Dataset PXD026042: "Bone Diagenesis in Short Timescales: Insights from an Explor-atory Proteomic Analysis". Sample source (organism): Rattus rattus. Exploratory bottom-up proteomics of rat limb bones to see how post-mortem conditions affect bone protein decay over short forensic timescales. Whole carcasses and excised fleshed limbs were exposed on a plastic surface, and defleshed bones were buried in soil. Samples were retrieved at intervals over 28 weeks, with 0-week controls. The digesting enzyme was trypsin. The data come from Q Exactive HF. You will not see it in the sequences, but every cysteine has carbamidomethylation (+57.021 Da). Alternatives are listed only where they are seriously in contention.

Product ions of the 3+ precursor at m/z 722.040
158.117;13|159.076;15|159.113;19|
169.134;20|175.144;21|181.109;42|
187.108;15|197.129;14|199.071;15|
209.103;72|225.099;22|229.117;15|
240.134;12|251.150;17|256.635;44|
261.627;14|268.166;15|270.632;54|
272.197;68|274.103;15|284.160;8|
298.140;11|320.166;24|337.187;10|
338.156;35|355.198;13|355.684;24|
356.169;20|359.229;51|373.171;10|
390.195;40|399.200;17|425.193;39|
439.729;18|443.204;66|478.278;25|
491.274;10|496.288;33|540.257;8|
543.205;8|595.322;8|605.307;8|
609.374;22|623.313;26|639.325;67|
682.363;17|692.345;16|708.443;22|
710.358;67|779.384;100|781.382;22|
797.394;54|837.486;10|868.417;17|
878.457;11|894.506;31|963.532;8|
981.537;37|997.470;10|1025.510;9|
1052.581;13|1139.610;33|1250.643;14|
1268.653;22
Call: unassigned
Observed mass: 2163.098 Da